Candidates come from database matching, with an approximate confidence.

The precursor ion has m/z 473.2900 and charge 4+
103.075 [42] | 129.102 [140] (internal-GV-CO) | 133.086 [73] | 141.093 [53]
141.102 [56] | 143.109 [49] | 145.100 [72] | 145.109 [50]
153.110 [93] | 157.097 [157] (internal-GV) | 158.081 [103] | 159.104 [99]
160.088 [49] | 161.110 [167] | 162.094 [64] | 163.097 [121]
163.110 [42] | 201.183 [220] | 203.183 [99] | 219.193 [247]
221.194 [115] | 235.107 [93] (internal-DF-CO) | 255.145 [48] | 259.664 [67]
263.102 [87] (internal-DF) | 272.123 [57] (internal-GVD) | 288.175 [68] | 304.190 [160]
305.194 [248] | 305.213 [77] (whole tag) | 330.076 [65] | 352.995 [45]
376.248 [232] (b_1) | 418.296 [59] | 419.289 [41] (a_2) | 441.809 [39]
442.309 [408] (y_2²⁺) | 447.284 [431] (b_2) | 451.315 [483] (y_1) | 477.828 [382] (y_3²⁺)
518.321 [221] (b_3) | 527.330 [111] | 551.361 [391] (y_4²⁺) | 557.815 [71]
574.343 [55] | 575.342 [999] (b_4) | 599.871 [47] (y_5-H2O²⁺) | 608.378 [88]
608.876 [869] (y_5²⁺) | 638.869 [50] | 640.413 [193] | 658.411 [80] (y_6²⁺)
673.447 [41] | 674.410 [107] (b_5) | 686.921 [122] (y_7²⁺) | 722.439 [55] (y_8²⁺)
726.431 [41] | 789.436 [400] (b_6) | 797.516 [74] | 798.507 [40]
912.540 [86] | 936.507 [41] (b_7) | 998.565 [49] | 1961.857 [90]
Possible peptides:
1. [iTRAQ8plex]-AAAGVDFAK[iTRAQ8plex]K[iTRAQ8plex] | 99%
Calculated monoisotopic mass: 1889.1503 Da; Precursor mass error: -10.2 ppm; Share of listed intensity explained: 62%; Bonds covered: 9 of 9

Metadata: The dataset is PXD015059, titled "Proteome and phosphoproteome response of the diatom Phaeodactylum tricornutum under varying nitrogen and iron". The sample was obtained from Phaeodactylum tricornutum. Acquisition instrument: LTQ Orbitrap Velos.